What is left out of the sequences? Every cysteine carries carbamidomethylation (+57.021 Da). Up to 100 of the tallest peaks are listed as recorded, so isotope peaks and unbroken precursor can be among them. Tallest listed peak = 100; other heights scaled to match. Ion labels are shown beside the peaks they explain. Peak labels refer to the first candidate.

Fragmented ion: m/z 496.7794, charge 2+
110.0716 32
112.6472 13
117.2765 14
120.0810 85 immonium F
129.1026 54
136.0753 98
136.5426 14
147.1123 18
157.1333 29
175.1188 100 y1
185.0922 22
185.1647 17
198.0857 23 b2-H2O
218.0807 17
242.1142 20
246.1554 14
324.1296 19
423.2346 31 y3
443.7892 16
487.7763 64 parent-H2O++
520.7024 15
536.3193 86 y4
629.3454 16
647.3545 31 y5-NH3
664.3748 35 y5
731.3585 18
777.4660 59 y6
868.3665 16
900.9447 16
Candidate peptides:
- QSLQLTFR, probability 99%
Share of listed intensity explained: 52%; Source protein: Zinc finger ZZ-type and EF-hand domain-containing protein 1 (ZZEF1, O43149); Location: 891-898; Species: Homo sapiens; Measured neutral mass: 991.544 Da; Stretches of unproven order: Q1-S2, T6-F7

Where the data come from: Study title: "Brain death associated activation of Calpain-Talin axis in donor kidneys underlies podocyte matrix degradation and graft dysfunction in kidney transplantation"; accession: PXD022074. The biological material was derived from Homo sapiens. Recorded for this sample: run type: fraction series; material: kidney cortex biopsy, pooled; fraction: gel slice 03. Enzyme used for proteolysis: trypsin. MS/MS acquired on Q Exactive HF.